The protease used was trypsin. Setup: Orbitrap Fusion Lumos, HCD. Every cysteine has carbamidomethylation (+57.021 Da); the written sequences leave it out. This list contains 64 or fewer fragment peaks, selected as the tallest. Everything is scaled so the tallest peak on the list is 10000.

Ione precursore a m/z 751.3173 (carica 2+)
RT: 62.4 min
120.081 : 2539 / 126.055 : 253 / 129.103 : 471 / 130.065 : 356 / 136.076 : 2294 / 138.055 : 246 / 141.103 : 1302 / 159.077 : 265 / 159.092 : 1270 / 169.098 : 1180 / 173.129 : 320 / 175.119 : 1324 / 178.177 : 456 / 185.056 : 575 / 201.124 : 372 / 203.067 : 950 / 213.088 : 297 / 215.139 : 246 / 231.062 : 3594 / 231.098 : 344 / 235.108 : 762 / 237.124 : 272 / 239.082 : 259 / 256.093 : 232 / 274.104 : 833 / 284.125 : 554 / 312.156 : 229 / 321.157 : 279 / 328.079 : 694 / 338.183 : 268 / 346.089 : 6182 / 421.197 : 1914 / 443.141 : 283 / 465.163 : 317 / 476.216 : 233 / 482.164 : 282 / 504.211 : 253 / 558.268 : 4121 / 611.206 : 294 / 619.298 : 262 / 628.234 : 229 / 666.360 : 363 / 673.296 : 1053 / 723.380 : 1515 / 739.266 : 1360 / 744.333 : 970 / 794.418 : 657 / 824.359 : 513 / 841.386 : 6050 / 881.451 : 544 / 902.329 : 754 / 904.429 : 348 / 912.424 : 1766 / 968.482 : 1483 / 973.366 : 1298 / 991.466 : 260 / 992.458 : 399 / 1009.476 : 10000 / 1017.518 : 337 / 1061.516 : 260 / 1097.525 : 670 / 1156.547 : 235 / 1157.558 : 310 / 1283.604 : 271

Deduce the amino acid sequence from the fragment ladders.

At charge 2+, a precursor m/z of 751.3173 gives a neutral mass of 1500.620 Da.

From a start of water plus a proton (19.018), the y ions read from the C-terminal end:
y1 175.119: +156.101 = R
y2 338.183: +163.064 = Y
y4 558.268: +220.085 = a gap that could be G + Y
y5 673.296: +115.028 = D
y6 744.333: +71.037 = A
y7 841.386: +97.053 = P
y8 912.424: +71.038 = A
y9 1009.476: +97.052 = P
y10 1156.547: +147.071 = F
End of the y ladder to MH+: 345.08 = a gap (residues unknown)

With a proton (1.007) as the starting point, the b ladder from the N-terminus reads:
b2 231.062: +230.055 = perhaps D + D
b3 346.089: +115.027 = D

These steps get as far as (230.055 Da)DFPAPAD(220.085 Da)YR, leaving the gaps open.

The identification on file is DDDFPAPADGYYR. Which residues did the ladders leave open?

- DD: calculated 230.054, observed 230.055
- GY: calculated 220.085, observed 220.085
The whole peptide comes to 1500.616 Da, against 1500.620 measured.

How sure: secure, 99%
Assigned peaks: 120.08 -> Imm-F | 136.08 -> Imm-Y | 141.10 -> internal PA-CO | 169.10 -> internal PA | 175.12 -> y1 | 203.07 -> a2 | 231.06 -> b2 | 284.13 -> internal PAD | 321.16 -> y2-NH3 | 328.08 -> b3-H2O | 338.18 -> y2 | 346.09 -> b3 | 421.20 -> y7^2+ | 504.21 -> internal PADGY | 558.27 -> y4 | 673.30 -> y5 | 744.33 -> y6 | 824.36 -> y7-NH3 | 841.39 -> y7 | 912.42 -> y8 | 991.47 -> y9-H2O | 992.46 -> y9-NH3 | 1009.48 -> y9 | 1156.55 -> y10 | 1157.56 -> y10 M+1